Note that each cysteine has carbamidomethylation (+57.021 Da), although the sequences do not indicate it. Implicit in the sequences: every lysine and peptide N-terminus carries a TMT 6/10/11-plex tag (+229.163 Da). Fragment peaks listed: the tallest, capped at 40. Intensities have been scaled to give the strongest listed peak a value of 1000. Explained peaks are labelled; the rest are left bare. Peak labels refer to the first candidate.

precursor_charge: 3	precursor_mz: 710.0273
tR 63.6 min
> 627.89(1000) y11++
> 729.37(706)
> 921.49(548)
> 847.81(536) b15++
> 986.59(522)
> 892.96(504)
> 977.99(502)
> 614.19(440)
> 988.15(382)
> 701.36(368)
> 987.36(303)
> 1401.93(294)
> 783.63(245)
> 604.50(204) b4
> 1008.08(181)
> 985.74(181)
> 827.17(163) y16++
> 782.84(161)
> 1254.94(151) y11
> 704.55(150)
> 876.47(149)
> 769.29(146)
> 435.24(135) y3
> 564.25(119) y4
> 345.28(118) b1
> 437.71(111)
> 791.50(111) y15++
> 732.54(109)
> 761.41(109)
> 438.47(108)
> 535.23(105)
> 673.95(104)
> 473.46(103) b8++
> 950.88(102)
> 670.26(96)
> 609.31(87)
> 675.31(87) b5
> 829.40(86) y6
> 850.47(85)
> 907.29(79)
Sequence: DMAGAQAAAVALNEEFLR with a sodium ion in place of a proton (+21.982 Da) (unlocalised) (90%)
Protein: Desmoglein-2 (DSG2, Q14126)
Location: 756-773
Protein's organism: Homo sapiens
Neutral mass: 2127.060 Da

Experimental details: organism=Homo sapiens. Conditions of this sample: material: cells (streptavidin-enriched proximity-labeled proteins); genotype: doxycycline-inducible AT1R-APEX overexpression; extract: biotin-streptavidin enrichment; method: TMT multiplexed labeling, Orbitrap. Cleaved with trypsin. The peptide ions were fragmented by CID. Fragment m/z values are accurate only to about 0.5.